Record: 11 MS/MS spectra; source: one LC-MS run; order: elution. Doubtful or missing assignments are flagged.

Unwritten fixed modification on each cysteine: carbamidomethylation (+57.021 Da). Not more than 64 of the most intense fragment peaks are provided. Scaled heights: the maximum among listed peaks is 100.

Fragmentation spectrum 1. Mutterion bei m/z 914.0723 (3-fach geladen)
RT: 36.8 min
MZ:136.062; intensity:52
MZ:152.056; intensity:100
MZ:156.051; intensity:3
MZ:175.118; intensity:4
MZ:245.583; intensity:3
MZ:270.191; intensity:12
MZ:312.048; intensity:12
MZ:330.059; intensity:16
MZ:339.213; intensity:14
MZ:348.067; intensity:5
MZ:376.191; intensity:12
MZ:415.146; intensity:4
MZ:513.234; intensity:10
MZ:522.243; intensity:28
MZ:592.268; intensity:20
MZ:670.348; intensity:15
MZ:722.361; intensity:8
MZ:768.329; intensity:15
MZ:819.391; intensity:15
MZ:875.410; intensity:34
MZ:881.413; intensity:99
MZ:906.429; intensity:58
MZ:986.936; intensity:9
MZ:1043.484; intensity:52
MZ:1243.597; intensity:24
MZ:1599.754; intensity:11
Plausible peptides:
* RLS(ph)TTEPSDDDTVSLHSQVSESNR [0.70]
* RLST(ph)TEPSDDDTVSLHSQVSESNR [0.15]
* RLSTT(ph)EPSDDDTVSLHSQVSESNR [0.05]
Taxon: Homo sapiens
Assignments under the best match:
- precursor-H3PO4^3+, 881.413
- y8, 906.429
- y9, 1043.484
- y9^2+, 522.243
- y11, 1243.597
- y5, 592.268
- y7, 819.391
- b6-H3PO4, 670.348
- b6, 768.329
- b3-H3PO4, 339.213
- b2, 270.191
- y3, 376.191
- b15-H3PO4, 1599.754
- y9-H2O^2+, 513.234
- y18^2+, 986.936
- y13^2+, 722.361
- int PSDD, 415.146
- y1, 175.118

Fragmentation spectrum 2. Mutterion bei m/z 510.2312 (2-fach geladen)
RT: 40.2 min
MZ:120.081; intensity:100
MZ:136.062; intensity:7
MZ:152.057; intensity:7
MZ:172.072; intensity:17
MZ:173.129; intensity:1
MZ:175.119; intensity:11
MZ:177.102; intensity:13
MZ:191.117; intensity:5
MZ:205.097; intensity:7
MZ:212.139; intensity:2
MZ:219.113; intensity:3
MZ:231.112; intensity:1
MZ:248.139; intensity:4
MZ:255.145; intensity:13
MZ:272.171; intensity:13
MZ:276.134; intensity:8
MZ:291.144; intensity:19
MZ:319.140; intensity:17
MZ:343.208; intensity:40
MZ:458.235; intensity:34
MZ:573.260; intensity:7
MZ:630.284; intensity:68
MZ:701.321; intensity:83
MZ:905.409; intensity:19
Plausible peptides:
* SIS(ph)DPPAPR [0.50]
* S(ph)ISDPPAPR [0.40]
Taxon: Homo sapiens
Assignments under the best match:
- y3, 343.208
- y2-NH3, 255.145
- y2, 272.171
- y1, 175.119
- a2, 173.129

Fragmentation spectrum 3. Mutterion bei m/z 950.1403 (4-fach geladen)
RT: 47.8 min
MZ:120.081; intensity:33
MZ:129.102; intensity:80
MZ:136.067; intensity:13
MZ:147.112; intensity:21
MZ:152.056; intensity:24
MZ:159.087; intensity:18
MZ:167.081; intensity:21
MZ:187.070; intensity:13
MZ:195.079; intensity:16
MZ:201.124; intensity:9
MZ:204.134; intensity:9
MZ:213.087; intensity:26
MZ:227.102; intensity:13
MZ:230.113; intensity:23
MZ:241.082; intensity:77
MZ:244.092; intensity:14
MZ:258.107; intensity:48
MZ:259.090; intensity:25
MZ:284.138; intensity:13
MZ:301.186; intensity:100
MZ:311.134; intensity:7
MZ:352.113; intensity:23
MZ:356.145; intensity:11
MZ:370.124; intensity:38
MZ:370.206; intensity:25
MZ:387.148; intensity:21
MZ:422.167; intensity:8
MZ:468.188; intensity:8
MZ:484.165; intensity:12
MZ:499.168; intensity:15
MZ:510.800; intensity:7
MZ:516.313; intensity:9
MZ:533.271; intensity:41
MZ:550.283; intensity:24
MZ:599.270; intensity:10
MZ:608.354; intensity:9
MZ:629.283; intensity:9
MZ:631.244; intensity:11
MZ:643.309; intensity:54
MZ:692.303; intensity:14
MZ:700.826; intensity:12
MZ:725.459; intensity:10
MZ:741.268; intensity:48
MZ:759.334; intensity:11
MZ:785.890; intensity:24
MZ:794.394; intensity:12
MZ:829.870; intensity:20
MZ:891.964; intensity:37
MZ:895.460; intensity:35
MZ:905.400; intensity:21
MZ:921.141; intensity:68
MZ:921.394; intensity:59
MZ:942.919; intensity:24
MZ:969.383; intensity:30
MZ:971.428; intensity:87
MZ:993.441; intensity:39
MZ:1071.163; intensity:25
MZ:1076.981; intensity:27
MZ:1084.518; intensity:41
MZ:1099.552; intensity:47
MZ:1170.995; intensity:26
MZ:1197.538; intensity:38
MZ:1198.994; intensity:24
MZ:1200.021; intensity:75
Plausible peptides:
* QEEEQDLDGEKGPSSEGPEEEDGEGFSFKYS(ph)PGK [0.90]
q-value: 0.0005; Taxon: Homo sapiens; Order taken from the database: Q1-E2, E4-D22, G23-E24, G25-F26, S27-F28
Assignments:
- y3, 301.186
- y18-H3PO4^2+, 971.428
- y1-H2O, 129.102
- b2-NH3, 241.082
- y23-H3PO4^2+, 1200.021
- y12-H3PO4^2+, 643.309
- b2, 258.107
- b6-H2O, 741.268
- y10-H3PO4, 1099.552
- y5-H3PO4, 533.271
- y8, 993.441
- y10, 1197.538
- b3-NH3, 370.124
- y8-H3PO4, 895.460
- F immonium, 120.081
- b8-H2O, 969.383
- int EE, 259.090
- y4-H3PO4, 370.206
- y17-H3PO4^2+, 942.919
- y10-H3PO4^2+, 550.283
- b22-H2O^2+, 1198.994
- a2, 230.113
- b3, 387.148
- y1, 147.112
- y15-H3PO4^2+, 829.870
- b4-NH3, 499.168
- y12^2+, 692.303
- int QD, 244.092
- int PE, 227.102
- int GE, 187.070
- y13-H3PO4^2+, 700.826
- int PEE, 356.145
- y5, 631.244
- y6, 759.334
- y10^2+, 599.270
- y2, 204.134
- y4, 468.188

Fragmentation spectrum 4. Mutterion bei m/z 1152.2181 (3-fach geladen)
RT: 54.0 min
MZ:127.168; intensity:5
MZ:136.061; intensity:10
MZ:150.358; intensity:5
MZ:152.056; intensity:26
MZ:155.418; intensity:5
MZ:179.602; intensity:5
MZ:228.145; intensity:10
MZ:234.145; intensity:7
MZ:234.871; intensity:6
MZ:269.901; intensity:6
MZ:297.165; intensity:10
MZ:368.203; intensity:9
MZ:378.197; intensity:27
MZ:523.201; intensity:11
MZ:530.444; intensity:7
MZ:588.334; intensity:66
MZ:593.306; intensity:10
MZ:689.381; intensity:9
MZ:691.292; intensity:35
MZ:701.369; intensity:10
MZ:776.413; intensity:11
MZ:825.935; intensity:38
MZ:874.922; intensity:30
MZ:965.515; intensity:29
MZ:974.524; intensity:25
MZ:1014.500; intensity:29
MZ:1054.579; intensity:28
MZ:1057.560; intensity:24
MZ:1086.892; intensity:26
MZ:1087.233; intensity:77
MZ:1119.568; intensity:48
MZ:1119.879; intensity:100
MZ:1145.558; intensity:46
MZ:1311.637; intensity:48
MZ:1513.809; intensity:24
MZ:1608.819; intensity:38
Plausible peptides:
* RAS(ph)AGPAPGPVVTAEGLHPSLPS(ph)PTGNSTPLGSSK [0.85]
* something else [0.15]
Taxon: Homo sapiens; Order taken from the database: R1-A2, S3-G5, P6-A7, P8-H18, P19-N27, P30-L31, G32-S33, S34-K35
Assignments:
- y6, 588.334
- b18-H3PO4^2+, 825.935
- y17-H3PO4, 1608.819
- b7, 691.292
- b18^2+, 874.922
- b21-H2O^2+, 1014.500
- y4, 378.197
- b21-H3PO4^2+, 974.524
- b17-H3PO4, 1513.809
- b5, 523.201
- y8, 776.413
- b3-H3PO4, 297.165
- b2, 228.145
- y7, 689.381
- b4-H3PO4, 368.203
- y2, 234.145

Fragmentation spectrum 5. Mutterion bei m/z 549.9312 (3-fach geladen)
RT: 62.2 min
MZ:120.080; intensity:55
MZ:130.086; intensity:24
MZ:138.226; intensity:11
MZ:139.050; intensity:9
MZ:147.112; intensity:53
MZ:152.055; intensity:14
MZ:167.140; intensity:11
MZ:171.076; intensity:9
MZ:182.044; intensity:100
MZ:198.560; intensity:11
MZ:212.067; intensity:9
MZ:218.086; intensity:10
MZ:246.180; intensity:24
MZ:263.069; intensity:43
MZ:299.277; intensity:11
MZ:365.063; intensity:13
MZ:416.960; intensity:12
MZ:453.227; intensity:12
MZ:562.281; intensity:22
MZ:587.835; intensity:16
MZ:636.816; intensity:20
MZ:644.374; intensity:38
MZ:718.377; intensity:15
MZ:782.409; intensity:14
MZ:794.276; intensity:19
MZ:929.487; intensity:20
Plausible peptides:
* DM(ox)LGSLRDS(ph)ALFVK [0.55]
* DM(ox)LGS(ph)LRDSALFVK [0.35]
Taxon: Homo sapiens
Assignments under the best match:
- F immonium, 120.080
- y1, 147.112
- b2, 263.069
- y12-H3PO4^2+, 644.374
- y2, 246.180
- y1-NH3, 130.086
- y11^2+, 636.816
- y11-H3PO4^2+, 587.835

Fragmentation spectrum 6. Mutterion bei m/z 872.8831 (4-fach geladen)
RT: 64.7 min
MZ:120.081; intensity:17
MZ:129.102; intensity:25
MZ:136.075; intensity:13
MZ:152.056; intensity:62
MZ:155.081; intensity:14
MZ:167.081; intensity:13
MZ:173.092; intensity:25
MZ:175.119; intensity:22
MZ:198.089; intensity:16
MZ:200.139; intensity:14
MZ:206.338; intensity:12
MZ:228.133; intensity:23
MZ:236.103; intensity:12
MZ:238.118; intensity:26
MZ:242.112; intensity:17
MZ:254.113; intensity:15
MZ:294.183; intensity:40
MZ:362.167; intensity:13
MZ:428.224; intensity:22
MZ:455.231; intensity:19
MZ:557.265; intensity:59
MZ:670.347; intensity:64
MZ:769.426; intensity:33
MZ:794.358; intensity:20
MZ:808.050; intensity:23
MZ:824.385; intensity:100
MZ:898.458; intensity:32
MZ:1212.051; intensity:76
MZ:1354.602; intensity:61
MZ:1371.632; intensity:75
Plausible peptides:
* ATSSSNPSS(ph)PAPDWYKDFVTDADAEVLEHSGK [0.50]
* ATSSSNPS(ph)SPAPDWYKDFVTDADAEVLEHSGK [0.15]
* ATSSS(ph)NPSSPAPDWYKDFVTDADAEVLEHSGK [0.05]
* ATS(ph)SSNPSSPAPDWYKDFVTDADAEVLEHSGK [0.05]
* something else [0.25]
Assignments under the best match:
- y13, 1371.632
- y6, 670.347
- y13-NH3, 1354.602
- y5, 557.265
- y7, 769.426
- y8, 898.458
- b2, 173.092
- y1-H2O, 129.102
- y21^3+, 808.050
- y4, 428.224
- b3-H2O, 242.112
- F immonium, 120.081
- b2-H2O, 155.081
- int DFV, 362.167
- Y immonium, 136.075

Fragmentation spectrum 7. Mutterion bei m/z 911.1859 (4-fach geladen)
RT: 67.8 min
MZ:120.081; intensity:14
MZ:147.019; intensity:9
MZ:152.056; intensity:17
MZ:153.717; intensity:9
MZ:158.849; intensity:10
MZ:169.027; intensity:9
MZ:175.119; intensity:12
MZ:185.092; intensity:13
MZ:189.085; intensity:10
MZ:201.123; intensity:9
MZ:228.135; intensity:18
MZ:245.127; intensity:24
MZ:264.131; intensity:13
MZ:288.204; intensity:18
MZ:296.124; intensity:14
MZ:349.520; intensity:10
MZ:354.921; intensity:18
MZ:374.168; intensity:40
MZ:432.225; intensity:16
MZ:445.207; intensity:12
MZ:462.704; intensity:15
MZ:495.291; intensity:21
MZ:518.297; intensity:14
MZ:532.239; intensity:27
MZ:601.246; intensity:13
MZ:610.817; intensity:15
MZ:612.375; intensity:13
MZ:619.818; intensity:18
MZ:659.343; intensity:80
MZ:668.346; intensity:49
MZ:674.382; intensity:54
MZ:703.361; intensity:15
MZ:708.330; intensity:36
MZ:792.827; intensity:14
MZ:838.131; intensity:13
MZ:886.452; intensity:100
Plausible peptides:
* QVVSVVQDEEVGLPFEASPESPPPAS(ph)PDGVTEIR [0.90]
Taxon: Homo sapiens; Order taken from the database: Q1-V2, V3-V6, Q7-S21, P22-S26, P27-D28, G29-V30, T31-E32
Assignments:
- y8, 886.452
- y13-H3PO4^2+, 659.343
- y6, 674.382
- int PFE, 374.168
- y13^2+, 708.330
- int PFEAS, 532.239
- int PF, 245.127
- b5-H2O, 495.291
- b2, 228.135
- y2, 288.204
- y12-H3PO4^2+, 610.817
- F immonium, 120.081
- y4, 518.297
- b6, 612.375
- int SP, 185.092
- int PFEA, 445.207
- y1, 175.119
- int VT, 201.123

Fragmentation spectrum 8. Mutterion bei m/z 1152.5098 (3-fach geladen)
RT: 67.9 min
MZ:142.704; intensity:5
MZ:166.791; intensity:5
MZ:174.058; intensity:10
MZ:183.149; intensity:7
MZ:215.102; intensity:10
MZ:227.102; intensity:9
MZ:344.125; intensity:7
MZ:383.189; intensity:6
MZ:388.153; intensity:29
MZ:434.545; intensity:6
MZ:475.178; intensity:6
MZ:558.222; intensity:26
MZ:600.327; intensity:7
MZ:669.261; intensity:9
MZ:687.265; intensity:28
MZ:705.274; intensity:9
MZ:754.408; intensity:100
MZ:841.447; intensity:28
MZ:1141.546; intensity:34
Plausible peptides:
* (ac)-MVDSTEYEVASQPEVETS(ph)PLGDGASPGPEQVK [0.65]
* (ac)-MVDSTEYEVASQPEVET(ph)SPLGDGASPGPEQVK [0.10]
* (ac)-MVDSTEYEVAS(ph)QPEVETSPLGDGASPGPEQVK [0.10]
* something else [0.15]
Taxon: Homo sapiens
Assignments under the best match:
- y7, 754.408
- y12, 1141.546
- b3, 388.153
- y8, 841.447
- b6-H2O, 687.265
- b5-H2O, 558.222
- b1, 174.058
- int VD, 215.102
- b6, 705.274
- int PE, 227.102
- int PLGD, 383.189

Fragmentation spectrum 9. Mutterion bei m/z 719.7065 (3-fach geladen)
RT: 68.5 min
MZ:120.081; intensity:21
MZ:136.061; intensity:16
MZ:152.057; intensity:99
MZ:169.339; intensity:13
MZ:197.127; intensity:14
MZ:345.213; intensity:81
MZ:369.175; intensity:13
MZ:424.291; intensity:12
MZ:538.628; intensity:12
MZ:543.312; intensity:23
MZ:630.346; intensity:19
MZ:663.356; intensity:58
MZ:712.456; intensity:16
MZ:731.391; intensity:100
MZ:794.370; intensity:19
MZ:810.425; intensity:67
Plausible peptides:
* RLS(ph)LLFLGSDMITSPTPTK [0.90]
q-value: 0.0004; Taxon: Homo sapiens; Order taken from the database: R1-L5, L7-I12, P15-T16, P17-K19
Assignments:
- y7, 731.391
- y3, 345.213
- b6, 810.425
- b5, 663.356
- y5, 543.312
- F immonium, 120.081
- y6, 630.346
- b6-H3PO4, 712.456

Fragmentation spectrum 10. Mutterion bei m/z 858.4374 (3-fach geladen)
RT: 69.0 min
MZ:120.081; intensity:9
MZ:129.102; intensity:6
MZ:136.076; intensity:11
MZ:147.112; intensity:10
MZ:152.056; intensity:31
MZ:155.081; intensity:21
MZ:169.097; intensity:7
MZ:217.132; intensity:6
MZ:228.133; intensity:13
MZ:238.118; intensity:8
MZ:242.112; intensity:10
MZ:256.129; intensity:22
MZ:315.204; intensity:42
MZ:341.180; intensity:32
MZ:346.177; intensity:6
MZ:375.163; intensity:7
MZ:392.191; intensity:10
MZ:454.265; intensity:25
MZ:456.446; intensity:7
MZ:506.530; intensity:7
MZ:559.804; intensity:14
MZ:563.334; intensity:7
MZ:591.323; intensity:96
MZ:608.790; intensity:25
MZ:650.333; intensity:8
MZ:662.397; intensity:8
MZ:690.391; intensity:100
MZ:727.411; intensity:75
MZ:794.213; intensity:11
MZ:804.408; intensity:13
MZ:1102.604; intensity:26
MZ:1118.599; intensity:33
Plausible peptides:
* (ac)-AQVLHVPAPFPGTPGPAS(ph)PPAFPAK [0.90]
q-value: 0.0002; Taxon: Homo sapiens; Order taken from the database: A1-Q2, P7-F10, P11-T13, P14-S18, P19-F22, P23-A24
Assignments:
- b6, 690.391
- b5, 591.323
- y7, 727.411
- y3, 315.204
- y12-H3PO4, 1118.599
- b3, 341.180
- b10, 1102.604
- y12^2+, 608.790
- b4, 454.265
- int PGT, 256.129
- int PG, 155.081
- y12-H3PO4^2+, 559.804
- int QV, 228.133
- y1, 147.112
- b2, 242.112
- F immonium, 120.081
- a6, 662.397
- int PGT-H2O, 238.118
- int PA, 169.097
- y1-H2O, 129.102

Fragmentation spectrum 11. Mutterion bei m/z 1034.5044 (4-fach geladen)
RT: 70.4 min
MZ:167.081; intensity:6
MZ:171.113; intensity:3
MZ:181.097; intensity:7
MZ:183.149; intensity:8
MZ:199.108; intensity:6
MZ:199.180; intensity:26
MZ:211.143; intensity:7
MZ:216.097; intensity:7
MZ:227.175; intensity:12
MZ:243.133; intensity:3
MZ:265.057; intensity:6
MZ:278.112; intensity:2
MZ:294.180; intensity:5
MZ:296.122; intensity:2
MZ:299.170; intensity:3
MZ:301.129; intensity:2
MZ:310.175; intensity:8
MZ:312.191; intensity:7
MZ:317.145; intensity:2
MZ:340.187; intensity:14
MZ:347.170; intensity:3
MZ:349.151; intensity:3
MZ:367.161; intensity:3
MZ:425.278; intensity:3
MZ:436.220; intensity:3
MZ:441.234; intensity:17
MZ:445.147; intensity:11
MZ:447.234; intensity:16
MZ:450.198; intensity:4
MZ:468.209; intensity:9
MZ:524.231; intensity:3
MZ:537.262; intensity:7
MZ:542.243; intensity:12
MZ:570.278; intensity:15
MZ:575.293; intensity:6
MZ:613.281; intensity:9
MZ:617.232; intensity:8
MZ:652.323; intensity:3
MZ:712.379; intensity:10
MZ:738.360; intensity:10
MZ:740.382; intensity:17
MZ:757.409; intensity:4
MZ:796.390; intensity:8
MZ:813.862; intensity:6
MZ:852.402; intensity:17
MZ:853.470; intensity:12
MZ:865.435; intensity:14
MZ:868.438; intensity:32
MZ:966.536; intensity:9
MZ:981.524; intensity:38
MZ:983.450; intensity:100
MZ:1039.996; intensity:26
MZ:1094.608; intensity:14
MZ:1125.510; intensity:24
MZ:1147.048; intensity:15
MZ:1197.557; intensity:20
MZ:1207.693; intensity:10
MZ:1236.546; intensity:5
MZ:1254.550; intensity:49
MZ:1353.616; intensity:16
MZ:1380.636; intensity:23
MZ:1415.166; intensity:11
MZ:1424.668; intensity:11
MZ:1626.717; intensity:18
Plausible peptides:
* IIPTLEEGLQLPS(ph)PTATSQLPLESDAVECLNYQHYK [0.70]
* IIPTLEEGLQLPSPTATS(ph)QLPLESDAVECLNYQHYK [0.10]
* IIPTLEEGLQLPSPTAT(ph)SQLPLESDAVECLNYQHYK [0.10]
* IIPTLEEGLQLPSPT(ph)ATSQLPLESDAVECLNYQHYK [0.10]
Taxon: Homo sapiens
Assignments under the best match:
- y16^2+, 983.450
- y9, 1254.550
- a2, 199.180
- y17^2+, 1039.996
- y8, 1125.510
- y13, 1626.717
- int PTLE, 441.234
- y6, 852.402
- y10, 1353.616
- y3, 447.234
- int PTLEE, 570.278
- b10, 1094.608
- int PLE, 340.187
- int PLESD, 542.243
- b8, 853.470
- b2, 227.175
- y11, 1424.668
- b11, 1207.693
- y5, 738.360
- b9, 966.536
- int PLESDA, 613.281
- int IP-CO, 183.149
- y2, 310.175
- int IP, 211.143
- int PT-H2O, 181.097
- int SQ, 216.097
- int IPT, 312.191
- y4, 575.293
- int PS(ph), 265.057
- y13^2+, 813.862
- int PT, 199.108
- y9-H2O, 1236.546
- int IPT-H2O, 294.180
- int GLQ, 299.170
- int GL, 171.113
- b4, 425.278
- int LE, 243.133
- int TSQ, 317.145
- int HY, 301.129
- int NY, 278.112

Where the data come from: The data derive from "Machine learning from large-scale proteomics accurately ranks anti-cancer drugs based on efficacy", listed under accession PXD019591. In terms of species, the sample is from Homo sapiens. Enzyme: trypsin. The instrument was Q Exactive Plus.